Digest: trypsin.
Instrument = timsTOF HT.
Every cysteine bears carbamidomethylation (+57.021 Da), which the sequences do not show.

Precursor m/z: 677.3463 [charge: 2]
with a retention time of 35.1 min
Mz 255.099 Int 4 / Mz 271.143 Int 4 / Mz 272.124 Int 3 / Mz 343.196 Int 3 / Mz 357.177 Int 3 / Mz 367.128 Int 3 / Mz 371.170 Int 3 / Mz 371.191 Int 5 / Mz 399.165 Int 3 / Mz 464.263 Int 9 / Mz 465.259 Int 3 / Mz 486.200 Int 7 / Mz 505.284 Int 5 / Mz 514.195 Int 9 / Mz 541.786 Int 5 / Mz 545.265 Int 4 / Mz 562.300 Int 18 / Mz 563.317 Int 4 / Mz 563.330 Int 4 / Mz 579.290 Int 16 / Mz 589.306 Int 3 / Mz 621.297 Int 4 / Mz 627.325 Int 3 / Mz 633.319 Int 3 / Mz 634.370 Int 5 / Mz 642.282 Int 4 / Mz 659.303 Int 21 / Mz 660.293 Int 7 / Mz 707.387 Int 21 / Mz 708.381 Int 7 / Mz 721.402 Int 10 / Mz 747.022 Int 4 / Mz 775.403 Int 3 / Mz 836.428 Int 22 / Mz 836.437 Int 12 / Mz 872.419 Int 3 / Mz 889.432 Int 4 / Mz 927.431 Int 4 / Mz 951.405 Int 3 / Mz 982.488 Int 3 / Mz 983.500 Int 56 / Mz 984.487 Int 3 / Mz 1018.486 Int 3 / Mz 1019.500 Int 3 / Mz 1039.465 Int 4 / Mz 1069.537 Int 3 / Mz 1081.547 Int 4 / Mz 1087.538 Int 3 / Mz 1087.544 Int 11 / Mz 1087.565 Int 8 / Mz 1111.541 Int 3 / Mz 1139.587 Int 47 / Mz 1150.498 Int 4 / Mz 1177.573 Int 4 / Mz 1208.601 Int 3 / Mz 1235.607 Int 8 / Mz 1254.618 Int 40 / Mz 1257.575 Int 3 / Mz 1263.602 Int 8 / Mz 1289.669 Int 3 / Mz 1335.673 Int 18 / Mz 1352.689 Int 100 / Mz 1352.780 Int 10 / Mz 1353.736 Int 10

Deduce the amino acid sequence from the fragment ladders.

From precursor m/z 677.3463 and charge 2+, the neutral mass comes to 1352.678 Da.

y series | from C-terminus | start H2O + H+ (19.018):
y(n) 464.263: +445.245 = residues left unassigned
y(n) 579.290: +115.027 = D
y(n) 707.387: +128.097 = K
y(n) 836.428: +129.041 = E
y(n) 983.500: +147.072 = F
y(n) 1139.587: +156.087 = a gap that could be R, or G + V
y(n) 1254.618: +115.031 = maybe D
Remainder from the last y ion to MH+: 99.07 = V

b-ion series, N-terminus onward, starting at 1.007 (a proton):
b(n) 272.124: +271.117 = a gap that could be D + R
b(n) 371.191: +99.067 = V
b(n) 775.403: +404.212 = residues left unassigned

From b 272.124, y 1139.587 and the neutral mass: 57.02 = G

Sequence with mass gaps: V{115.031}GVFEKD{445.245}.

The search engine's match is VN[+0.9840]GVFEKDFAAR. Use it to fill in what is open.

The gap of 115.031 is N[+0.9840], calculated 115.027.
The gap of 445.245 is FAAR, calculated 445.244.
Peptide mass: 1352.672 Da (calculated).

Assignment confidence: 95%
Annotation: 983.500 y8+ | 1139.587 y10+ | 1254.618 y11+ | 836.428 y7+ | 707.387 y6+ | 579.290 y5+ | 464.263 y4+ | 371.191 b4+ | 541.786 y9++ | 255.099 b3-NH3+ | 343.196 a4+ | 872.419 b8-H2O+ | 1019.500 b9-H2O+ | 272.124 b3+ | 775.403 b7+